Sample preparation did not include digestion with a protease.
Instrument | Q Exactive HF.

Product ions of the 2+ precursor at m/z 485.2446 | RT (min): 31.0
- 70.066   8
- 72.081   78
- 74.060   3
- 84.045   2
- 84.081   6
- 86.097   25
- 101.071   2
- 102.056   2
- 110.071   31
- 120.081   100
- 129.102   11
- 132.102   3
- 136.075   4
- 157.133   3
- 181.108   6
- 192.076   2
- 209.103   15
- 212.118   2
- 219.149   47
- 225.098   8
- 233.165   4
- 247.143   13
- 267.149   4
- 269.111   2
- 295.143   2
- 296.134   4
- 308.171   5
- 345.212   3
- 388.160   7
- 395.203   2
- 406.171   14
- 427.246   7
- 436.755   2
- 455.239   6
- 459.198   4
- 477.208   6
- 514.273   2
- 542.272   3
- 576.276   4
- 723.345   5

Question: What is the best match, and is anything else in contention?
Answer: VFFVAHSY (99%)

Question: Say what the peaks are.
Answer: 72.081 -> imm V, 110.071 -> imm H, 120.081 -> imm F, 136.075 -> imm Y, 181.108 -> int AH-CO, 209.103 -> int AH, 219.149 -> a2, 225.098 -> int HS, 247.143 -> b2, 267.149 -> int FF-CO, 269.111 -> y2, 295.143 -> int FF, 296.134 -> int AHS, 308.171 -> int VAH, 388.160 -> y3-H2O, 395.203 -> int VAHS, 406.171 -> y3, 455.239 -> int FVAH, 459.198 -> y4-H2O, 477.208 -> y4, 576.276 -> y5, 723.345 -> y6

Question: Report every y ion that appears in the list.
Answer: y2, y3, y4, y5 and y6.

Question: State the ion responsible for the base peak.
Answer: The ion at m/z 120.081 is imm F, corresponding to the immonium ion of phenylalanine.

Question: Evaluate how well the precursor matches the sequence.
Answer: Using the theoretical m/z of 485.2451, one obtains an error of -1.0 ppm.